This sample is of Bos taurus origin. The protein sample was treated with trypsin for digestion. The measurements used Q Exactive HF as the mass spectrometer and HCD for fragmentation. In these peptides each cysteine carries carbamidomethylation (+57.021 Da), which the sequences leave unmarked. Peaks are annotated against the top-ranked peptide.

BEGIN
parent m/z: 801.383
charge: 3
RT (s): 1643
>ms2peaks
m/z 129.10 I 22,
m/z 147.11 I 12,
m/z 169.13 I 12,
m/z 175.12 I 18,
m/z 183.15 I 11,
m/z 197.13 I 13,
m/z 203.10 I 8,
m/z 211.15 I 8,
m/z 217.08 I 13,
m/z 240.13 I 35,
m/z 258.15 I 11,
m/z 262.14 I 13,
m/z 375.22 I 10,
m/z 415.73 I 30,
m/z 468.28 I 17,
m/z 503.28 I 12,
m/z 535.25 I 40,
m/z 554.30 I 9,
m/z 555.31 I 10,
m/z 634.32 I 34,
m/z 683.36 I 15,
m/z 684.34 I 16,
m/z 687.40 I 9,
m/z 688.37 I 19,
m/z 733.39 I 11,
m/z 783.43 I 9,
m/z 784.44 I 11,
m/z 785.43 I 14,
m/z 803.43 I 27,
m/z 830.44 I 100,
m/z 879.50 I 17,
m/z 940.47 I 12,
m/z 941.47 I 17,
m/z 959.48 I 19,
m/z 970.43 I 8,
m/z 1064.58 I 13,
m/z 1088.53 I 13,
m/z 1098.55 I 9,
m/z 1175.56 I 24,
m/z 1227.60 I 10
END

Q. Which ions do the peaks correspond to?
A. 129.10 (y1-H2O+); 147.11 (y1+); 169.13 (int(PV-CO)); 183.15 (int(PL-CO)); 197.13 (int(PV)); 211.15 (int(PL)); 217.08 (int(ES)); 240.13 (b2-H2O+); 258.15 (b2+); 262.14 (y2+); 375.22 (y3+); 415.73 (y7++); 468.28 (b4+); 535.25 (y4+); 554.30 (int(PLSQQ)); 555.31 (b5+); 634.32 (y5+); 684.34 (int(PVVCLD)); 733.39 (y6+); 830.44 (y7+); 940.47 (b8+); 941.47 (y8-H2O+); 959.48 (y8+); 1088.53 (y9+); 1098.55 (b10+); 1175.56 (y10+); 1227.60 (b11+)

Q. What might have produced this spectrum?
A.
  KEPLSQQEGTESEEPVVCLDK [confident, 99%]

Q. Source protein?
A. KIAA1217 (KIAA1217, A0A3Q1N716), residues 1417 to 1437.

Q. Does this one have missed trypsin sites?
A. 1 missed, following K1.